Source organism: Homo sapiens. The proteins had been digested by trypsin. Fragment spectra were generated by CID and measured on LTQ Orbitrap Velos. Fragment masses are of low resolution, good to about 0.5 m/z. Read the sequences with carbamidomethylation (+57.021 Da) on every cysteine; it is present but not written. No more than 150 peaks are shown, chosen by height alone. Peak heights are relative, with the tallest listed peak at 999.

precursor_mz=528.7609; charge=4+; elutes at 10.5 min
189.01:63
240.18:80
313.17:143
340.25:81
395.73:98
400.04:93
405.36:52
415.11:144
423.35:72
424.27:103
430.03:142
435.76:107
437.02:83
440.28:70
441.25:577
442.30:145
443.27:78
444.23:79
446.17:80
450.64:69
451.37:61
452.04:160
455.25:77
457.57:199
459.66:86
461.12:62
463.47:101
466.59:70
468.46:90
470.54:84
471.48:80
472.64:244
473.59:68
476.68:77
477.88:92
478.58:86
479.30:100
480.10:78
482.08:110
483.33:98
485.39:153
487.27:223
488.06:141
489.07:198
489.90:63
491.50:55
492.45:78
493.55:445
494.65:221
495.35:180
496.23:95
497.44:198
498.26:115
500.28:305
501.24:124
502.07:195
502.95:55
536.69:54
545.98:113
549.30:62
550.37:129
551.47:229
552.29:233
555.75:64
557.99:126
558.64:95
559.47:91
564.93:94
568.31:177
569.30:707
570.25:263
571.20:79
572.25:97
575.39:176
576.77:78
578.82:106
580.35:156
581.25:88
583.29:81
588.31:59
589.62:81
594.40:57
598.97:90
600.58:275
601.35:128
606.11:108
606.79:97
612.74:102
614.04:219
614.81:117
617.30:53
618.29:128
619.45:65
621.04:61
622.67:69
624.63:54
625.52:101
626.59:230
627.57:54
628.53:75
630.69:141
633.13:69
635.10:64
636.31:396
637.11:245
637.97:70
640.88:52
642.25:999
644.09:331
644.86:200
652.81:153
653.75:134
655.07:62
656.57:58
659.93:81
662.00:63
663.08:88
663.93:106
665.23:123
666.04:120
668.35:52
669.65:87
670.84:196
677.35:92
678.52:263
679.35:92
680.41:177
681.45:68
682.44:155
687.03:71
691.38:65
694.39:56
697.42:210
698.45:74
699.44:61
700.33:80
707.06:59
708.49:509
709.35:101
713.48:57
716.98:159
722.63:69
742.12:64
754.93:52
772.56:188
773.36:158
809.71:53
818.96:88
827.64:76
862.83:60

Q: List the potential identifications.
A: TSAEAPSHHLQQQQQQQR(+10)
Estimated probability: 0.99

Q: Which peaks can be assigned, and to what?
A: 642.25 = y(16)³⁺; 569.30 = y(4); 441.25 = y(3); 708.49 = b(13)²⁺; 644.09 = b(7) or b(12)²⁺; 570.25 = y(4) M+1; 697.42 = y(5); 772.56 = b(14)²⁺; 580.35 = b(11)²⁺; 442.30 = y(3) M+1; 313.17 = y(2); 459.66 = b(9)²⁺; 698.45 = y(5) M+1; 189.01 = b(2)

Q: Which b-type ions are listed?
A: b2, b9, b11, b13 and b14.